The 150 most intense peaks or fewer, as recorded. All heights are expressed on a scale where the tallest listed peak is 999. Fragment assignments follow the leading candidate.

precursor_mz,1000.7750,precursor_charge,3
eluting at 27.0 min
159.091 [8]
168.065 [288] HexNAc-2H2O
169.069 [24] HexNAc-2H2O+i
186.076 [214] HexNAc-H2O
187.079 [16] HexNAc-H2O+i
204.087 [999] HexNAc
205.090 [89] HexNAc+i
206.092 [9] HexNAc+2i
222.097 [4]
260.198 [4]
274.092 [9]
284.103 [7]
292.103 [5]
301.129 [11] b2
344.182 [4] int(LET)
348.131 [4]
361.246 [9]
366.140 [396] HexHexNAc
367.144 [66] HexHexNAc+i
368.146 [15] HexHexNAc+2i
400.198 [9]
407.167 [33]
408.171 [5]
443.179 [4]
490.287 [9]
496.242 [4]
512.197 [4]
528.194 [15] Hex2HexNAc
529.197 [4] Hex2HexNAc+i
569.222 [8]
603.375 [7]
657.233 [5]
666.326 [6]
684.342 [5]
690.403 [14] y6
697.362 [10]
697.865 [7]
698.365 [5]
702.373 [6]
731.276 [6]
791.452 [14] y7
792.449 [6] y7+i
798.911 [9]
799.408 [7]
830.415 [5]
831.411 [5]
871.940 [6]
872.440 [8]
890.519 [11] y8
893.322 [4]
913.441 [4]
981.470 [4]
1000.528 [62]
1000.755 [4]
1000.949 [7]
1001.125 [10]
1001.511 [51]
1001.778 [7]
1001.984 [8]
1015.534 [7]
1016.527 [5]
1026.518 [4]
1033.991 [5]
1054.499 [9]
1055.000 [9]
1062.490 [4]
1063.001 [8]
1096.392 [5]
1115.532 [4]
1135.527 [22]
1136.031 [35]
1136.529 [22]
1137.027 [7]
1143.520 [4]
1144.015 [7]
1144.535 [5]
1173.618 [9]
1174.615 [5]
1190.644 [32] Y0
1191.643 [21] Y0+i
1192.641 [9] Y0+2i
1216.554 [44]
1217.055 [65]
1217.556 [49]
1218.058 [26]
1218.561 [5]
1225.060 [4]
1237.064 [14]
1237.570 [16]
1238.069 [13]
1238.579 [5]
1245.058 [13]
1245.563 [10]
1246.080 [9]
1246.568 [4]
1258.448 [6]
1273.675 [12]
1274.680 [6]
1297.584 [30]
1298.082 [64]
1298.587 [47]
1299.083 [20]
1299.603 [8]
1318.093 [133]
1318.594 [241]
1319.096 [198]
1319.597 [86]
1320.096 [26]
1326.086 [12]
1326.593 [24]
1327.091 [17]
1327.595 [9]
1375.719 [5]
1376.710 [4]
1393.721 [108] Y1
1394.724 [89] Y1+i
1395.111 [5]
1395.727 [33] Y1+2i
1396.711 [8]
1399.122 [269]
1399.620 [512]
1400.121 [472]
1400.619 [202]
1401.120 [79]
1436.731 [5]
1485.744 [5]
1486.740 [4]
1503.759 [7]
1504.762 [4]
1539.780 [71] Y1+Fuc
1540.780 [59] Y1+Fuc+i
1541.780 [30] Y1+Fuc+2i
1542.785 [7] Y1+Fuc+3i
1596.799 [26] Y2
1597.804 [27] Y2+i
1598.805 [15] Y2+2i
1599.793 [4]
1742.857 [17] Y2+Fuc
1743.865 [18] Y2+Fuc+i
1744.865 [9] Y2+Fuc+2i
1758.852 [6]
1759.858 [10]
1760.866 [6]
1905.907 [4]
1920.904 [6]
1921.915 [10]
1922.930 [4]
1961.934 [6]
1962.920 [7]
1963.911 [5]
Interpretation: WN(+1809.67)VTSLETLK
ID confidence: 90%
Mods: an N-glycan of composition HexNAc5Hex4Fuc1 on N2; Formula: C124H202N18O66; Calculated mass: 2999.3004 Da; Cleavages seen: 3 of 9; Protein's organism: Homo sapiens; Order not shown by the fragments: W1-N2, S5-K10

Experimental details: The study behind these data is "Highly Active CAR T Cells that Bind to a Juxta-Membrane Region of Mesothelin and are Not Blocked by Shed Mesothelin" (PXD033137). Organism of origin: Homo sapiens. Recorded for this sample: material: ascites; extract: anti-MSLN affinity-purified shed MSLN, trypsin digest; fraction: fraction 4. Protein digestion was performed with trypsin. The experiment used Orbitrap Fusion as its mass spectrometer.